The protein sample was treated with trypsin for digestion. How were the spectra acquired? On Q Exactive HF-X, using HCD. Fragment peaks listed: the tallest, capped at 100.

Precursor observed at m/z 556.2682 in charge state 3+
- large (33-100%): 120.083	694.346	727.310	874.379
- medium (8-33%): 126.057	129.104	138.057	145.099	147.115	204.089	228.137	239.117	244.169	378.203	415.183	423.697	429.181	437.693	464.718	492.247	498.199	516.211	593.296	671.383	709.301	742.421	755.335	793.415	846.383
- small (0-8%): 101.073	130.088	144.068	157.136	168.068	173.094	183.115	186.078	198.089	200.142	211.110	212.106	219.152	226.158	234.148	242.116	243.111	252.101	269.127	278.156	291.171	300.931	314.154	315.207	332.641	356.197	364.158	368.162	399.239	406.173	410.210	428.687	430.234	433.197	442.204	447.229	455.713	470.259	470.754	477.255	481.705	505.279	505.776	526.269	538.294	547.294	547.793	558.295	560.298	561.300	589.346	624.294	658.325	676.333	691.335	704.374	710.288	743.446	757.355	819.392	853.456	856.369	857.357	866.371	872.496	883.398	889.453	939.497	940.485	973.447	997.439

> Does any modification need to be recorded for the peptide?
No, none to report.

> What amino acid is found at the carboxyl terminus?
K, that is, lysine.

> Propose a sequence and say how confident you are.
EDRDPNFVTTNSGSK (0.99)

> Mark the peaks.
120.08 -> F immonium, 129.10 -> y1-H2O, 130.09 -> y1-NH3, 147.12 -> y1, 212.11 -> PN internal, 234.15 -> y2, 291.17 -> y3, 364.16 -> b6^2, 378.20 -> y4, 428.69 -> b7-H2O^2, 429.18 -> b7-NH3^2, 437.69 -> b7^2, 492.25 -> y5, 498.20 -> b4-H2O, 516.21 -> b4, 593.30 -> y6, 676.33 -> y7-H2O, 694.35 -> y7, 709.30 -> b6-H2O, 710.29 -> b6-NH3, 727.31 -> b6, 793.42 -> y8, 846.38 -> a7, 856.37 -> b7-H2O, 857.36 -> b7-NH3, 874.38 -> b7, 940.49 -> y9, 973.45 -> b8

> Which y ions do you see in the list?
y1, y2, y3, y4, y5, y6, y7, y8 and y9.

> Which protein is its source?
LTA synthase family protein (KII88_00095, A0AB35FVM8, Leuconostoc gelidum), residues 449 to 463; the same sequence is also encoded elsewhere (other genes: 2).

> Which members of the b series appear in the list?
b4, b6, b7 and b8.